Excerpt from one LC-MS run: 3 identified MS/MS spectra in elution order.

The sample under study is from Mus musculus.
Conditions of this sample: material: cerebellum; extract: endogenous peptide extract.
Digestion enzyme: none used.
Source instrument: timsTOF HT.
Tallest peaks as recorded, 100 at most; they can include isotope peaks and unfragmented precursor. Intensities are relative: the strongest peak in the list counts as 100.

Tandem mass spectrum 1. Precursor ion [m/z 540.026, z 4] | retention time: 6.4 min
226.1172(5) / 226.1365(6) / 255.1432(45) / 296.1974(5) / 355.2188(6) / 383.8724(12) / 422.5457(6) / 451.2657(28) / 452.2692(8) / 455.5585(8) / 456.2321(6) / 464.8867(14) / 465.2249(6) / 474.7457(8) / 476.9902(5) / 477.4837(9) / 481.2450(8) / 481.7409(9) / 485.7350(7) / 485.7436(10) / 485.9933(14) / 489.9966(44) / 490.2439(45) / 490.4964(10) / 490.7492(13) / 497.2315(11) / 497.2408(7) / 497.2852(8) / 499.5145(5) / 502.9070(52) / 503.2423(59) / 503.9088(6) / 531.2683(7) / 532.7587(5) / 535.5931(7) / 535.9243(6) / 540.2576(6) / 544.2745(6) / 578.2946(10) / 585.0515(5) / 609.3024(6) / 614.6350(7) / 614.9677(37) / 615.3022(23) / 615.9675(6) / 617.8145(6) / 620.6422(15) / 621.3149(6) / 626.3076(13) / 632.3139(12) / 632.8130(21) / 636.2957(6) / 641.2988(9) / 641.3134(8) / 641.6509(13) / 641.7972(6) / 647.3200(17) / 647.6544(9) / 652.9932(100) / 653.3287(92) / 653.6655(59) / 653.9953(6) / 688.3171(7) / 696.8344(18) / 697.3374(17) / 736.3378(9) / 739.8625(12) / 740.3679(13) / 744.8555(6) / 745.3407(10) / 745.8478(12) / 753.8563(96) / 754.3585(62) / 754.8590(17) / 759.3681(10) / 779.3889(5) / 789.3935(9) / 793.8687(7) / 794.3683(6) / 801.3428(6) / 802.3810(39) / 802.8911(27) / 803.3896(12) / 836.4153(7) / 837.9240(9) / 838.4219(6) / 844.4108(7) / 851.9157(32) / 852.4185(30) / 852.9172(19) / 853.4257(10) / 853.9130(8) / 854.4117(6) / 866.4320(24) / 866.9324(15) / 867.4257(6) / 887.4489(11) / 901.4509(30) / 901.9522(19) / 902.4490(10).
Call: SLPQKSQHGRTQDENPVVH, almost certain
Bond coverage: 7 of 18
Taxon: Mus musculus
Observed mass: 2156.075 Da
Annotated peaks: 255.1432 y2; 451.2657 y4; 226.1365 y4^2+; 626.3076 y11^2+; 802.3810 y14^2+; 866.4320 y15^2+; 620.6422 y16^3+; 652.9932 y17^3+; 489.9966 y17^4+; 793.8687 y14-NH3^2+; 296.1974 internal PVV; 452.2692 y4 isotope; 490.2439 y17^4+ isotope; 490.4964 y17^4+ 2nd isotope; 490.7492 y17^4+ 3rd isotope; 653.3287 y17^3+ isotope; 653.6655 y17^3+ 2nd isotope; 653.9953 y17^3+ 3rd isotope; 794.3683 y14-NH3^2+ isotope; 866.9324 y15^2+ isotope

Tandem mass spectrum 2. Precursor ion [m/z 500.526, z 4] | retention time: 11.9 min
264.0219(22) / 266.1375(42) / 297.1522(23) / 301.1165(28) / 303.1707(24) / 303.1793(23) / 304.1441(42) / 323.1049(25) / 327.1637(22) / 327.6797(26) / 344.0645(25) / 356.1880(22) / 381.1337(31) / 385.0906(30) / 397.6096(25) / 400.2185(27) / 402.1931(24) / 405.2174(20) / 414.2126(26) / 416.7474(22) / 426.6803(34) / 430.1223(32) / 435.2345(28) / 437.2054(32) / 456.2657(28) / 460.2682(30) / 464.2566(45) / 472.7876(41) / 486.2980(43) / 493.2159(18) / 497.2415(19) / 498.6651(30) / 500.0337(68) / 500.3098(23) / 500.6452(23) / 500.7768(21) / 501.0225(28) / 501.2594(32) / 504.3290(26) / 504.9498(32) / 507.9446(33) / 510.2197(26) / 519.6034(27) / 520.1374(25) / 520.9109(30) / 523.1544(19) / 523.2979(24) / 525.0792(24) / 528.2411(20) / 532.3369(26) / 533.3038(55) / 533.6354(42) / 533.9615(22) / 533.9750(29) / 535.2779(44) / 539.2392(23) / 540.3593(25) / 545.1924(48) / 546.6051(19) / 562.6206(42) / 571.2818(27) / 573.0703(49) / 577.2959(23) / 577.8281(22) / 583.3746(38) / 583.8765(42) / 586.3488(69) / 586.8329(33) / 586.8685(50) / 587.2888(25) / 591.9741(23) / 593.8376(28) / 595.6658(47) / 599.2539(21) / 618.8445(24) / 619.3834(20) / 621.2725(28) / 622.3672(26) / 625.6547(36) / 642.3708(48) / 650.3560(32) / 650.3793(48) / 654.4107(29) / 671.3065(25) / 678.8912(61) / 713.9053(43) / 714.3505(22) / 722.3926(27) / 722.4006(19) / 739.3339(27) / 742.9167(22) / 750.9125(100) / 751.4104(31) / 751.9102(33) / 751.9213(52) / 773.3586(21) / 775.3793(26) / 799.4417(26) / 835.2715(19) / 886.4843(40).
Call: GDKTPGSGGANLKGDRSRLL, highly likely
Bond coverage: 8 of 19
Observed mass: 1998.075 Da
Annotated peaks: 472.7876 y8^2+; 586.3488 y10^2+; 650.3793 y12^2+; 678.8912 y13^2+; 722.4006 y14^2+; 750.9125 y15^2+; 799.4417 y16^2+; 533.3038 y16^3+; 402.1931 b4; 414.2126 b14^3+; 400.2185 y7-NH3^2+; 577.8281 y10-NH3^2+; 713.9053 y14-NH3^2+; 539.2392 b6-NH3; 739.3339 b9-H2O; 533.6354 y16^3+ isotope; 533.9750 y16^3+ 2nd isotope; 751.4104 y15^2+ isotope; 751.9102 y15^2+ 2nd isotope

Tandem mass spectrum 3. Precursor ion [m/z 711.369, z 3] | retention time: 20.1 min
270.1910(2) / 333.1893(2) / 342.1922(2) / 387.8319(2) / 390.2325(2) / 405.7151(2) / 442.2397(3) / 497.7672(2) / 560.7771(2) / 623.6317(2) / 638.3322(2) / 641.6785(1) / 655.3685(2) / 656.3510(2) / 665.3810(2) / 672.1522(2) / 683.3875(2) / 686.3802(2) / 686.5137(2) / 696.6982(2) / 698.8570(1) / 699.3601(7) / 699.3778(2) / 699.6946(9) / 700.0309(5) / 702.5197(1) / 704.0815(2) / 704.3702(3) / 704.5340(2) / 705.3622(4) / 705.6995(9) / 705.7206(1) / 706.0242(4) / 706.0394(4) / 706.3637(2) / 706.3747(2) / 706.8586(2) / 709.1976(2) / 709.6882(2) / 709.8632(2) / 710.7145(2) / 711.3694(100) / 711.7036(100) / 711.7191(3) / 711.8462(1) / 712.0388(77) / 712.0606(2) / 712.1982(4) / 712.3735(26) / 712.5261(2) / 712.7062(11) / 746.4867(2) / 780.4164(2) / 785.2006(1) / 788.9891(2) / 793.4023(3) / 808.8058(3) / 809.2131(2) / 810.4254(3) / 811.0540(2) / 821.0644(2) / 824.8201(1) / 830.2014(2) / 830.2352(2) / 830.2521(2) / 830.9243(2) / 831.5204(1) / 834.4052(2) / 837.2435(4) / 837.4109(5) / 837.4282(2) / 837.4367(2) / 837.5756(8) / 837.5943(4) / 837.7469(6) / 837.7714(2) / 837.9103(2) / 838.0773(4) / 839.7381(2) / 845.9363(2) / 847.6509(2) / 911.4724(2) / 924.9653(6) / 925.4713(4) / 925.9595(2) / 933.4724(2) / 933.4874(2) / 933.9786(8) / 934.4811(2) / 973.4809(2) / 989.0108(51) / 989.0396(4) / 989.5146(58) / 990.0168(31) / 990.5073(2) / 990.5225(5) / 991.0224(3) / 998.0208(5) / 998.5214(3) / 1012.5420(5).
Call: RIPQSTLSEFYPRDSAKH, almost certain
Bond coverage: 8 of 17
Taxon: Mus musculus
Observed mass: 2131.085 Da
Annotated peaks: 442.2397 y4; 810.4254 y7; 405.7151 y7^2+; 973.4809 y8; 560.7771 y9^2+; 270.1910 b2; 683.3875 b6; 342.1922 b6^2+; 1012.5420 b9; 845.9363 b14^2+; 924.9653 b16^2+; 989.0108 b17^2+; 793.4023 y7-NH3; 665.3810 b6-H2O; 333.1893 b6-H2O^2+; 497.7672 b9-H2O^2+; 837.4109 b14-NH3^2+; 705.3622 parent-H2O^3+; 705.6995 parent-NH3^3+; 711.3694 parent^3+; 706.0394 parent-NH3^3+ isotope; 706.3747 parent-NH3^3+ 2nd isotope; 711.7036 parent^3+ isotope; 712.0388 parent^3+ 2nd isotope; 712.3735 parent^3+ 3rd isotope; 925.4713 b16^2+ isotope; 989.5146 b17^2+ isotope; 990.0168 b17^2+ 2nd isotope; 990.5225 b17^2+ 3rd isotope